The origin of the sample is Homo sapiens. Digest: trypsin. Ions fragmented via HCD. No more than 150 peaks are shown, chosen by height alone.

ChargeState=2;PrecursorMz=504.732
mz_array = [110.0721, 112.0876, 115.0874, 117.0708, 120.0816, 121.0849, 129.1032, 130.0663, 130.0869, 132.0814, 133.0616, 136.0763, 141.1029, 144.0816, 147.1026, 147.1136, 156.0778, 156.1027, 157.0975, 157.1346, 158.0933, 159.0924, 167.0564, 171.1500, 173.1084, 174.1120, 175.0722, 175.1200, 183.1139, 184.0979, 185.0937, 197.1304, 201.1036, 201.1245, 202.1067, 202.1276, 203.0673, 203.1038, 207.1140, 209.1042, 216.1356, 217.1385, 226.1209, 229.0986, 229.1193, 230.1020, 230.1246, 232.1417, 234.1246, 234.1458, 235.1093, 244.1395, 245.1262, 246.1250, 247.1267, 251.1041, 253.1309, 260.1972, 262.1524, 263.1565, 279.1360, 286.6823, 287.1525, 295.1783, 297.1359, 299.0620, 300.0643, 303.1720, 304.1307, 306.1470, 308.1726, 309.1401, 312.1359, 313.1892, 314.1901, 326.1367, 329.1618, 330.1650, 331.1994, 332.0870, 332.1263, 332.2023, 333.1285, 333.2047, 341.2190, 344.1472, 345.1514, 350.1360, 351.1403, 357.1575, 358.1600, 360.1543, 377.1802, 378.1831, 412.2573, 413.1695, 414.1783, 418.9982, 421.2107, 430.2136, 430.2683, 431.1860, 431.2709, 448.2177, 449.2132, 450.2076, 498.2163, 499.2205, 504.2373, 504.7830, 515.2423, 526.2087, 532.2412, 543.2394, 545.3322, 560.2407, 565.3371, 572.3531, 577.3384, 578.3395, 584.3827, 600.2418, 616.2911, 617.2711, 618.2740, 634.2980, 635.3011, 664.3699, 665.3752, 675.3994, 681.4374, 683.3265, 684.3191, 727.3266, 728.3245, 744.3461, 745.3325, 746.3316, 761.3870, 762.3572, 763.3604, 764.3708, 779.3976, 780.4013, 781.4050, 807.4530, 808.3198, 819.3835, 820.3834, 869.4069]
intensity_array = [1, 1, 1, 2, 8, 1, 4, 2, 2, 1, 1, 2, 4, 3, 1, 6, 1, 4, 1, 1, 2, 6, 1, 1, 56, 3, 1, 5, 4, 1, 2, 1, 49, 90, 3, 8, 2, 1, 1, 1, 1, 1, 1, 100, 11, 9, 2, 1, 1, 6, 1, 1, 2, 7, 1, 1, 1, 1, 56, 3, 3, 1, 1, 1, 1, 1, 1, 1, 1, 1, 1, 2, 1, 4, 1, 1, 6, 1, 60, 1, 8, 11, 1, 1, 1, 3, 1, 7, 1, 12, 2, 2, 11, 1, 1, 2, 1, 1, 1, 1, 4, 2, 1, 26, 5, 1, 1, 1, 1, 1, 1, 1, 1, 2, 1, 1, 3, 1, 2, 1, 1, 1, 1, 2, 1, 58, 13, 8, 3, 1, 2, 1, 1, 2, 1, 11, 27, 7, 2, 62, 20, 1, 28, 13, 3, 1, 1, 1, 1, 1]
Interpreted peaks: y1 (175.1200) | y2 (262.1524) | y3 (377.1802) | y4 (448.2177) | y5 (634.2980) | y6 (762.3572) | y7 (819.3835) | y1-NH3 (158.0933) | y2-H2O (244.1395) | y2-NH3 (245.1262) | y3-NH3 (360.1543) | y5-H2O (616.2911) | y5-NH3 (617.2711) | y5-NH3^2+ (309.1401) | y6-H2O (744.3461) | y6-NH3 (745.3325) | b2-H2O (229.0986) | b3-H2O (357.1575) | b4-H2O (543.2394) | internal-DS-CO (175.0722) | internal-DS (203.0673) | imm(R-NH3) (112.0876) | imm(F) (120.0816) | imm(W) (159.0924) | imm(F) isotope (121.0849) | b2-H2O isotope (230.1020) | y2 isotope (263.1565) | b3-H2O isotope (358.1600) | y3 isotope (378.1831) | y5-NH3 isotope (618.2740) | y5 isotope (635.3011) | y6-NH3 isotope (746.3316) | y6 isotope (763.3604) | y6 2nd isotope (764.3708) | y7 isotope (820.3834)
Call: (ac)-FGQWADSR
Confidence: very strong, 99%
Other contenders: nothing close
Theoretical neutral mass: 1007.4461 Da | Bonds covered: 7 of 7 | Measured neutral mass: 1007.449 Da | Stretches of unproven order: none